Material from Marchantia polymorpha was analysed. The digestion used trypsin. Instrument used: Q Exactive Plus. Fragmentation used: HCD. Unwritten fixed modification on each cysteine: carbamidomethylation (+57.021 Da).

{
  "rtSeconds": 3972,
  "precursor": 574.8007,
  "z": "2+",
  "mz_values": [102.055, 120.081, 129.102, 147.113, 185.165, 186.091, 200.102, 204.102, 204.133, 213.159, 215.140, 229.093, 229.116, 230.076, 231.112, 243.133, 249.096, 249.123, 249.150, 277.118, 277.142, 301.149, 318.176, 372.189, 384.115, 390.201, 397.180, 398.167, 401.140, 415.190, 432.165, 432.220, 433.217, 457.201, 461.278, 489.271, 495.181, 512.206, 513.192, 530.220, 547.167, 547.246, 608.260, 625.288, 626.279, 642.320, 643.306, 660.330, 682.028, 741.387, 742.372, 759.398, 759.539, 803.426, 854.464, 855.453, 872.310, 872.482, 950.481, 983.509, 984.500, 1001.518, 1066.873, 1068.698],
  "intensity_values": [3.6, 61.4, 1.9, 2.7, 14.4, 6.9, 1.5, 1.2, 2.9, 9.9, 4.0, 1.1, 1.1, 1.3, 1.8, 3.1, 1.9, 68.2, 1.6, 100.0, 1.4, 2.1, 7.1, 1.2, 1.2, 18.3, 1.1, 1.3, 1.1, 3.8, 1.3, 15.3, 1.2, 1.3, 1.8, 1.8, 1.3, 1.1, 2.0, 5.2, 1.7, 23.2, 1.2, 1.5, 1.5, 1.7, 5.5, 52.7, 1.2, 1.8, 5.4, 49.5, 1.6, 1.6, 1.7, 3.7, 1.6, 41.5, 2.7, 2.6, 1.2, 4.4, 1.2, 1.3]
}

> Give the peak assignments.
- 277.118: b2
- 249.123: a2
- 120.081: immonium F
- 660.330: y6
- 759.398: y7
- 872.482: y8
- 547.246: y5
- 390.201: b3
- 432.220: y4
- 185.165: int. IV-CO
- 213.159: int. IV
- 318.176: y3
- 643.306: y6-NH3
- 742.372: y7-NH3
- 530.220: y5-NH3
- 1001.518: y9
- 215.140: int. EI-CO
- 415.190: y4-NH3
- 855.453: y8-NH3
- 102.055: immonium E
- 243.133: int. EI
- 204.133: y2
- 147.113: y1
- 983.509: y9-H2O
- 301.149: y3-NH3
- 129.102: y1-H2O
- 489.271: b4
- 461.278: a4
- 741.387: y7-H2O
- 642.320: y6-H2O
- 854.464: y8-H2O
- 457.201: int. LDNN
- 230.076: int. DN
- 372.189: b3-H2O
- 984.500: y9-NH3
- 401.140: int. DNNG
- 229.093: int. NN
- 229.116: int. LD

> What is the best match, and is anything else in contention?
1. FEIVLDNNGK, 0.99

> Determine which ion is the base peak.
The ion observed at m/z 277.118 is b2. It represents the first 2 residues (FE), charge 1+.

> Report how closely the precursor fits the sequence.
The calculated value is m/z 574.8009, and the resulting error is -0.4 ppm.

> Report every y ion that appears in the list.
y1, y2, y3, y4, y5, y6, y7, y8 and y9.